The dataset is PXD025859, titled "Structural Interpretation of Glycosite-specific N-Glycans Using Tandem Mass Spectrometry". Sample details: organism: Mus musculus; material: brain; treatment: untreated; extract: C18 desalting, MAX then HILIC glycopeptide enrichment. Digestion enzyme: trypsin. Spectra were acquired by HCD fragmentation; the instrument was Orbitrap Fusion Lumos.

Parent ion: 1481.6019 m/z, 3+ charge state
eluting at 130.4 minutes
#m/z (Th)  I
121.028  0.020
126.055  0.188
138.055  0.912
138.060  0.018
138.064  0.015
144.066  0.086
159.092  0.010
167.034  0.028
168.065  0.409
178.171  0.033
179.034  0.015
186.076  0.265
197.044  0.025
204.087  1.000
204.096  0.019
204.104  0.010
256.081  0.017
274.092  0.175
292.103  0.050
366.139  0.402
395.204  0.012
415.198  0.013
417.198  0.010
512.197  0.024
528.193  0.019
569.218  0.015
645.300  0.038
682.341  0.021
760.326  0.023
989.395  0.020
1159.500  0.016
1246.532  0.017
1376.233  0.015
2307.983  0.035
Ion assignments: no ion series assigned
Matches: no confident match
Observed mass: 4441.784 Da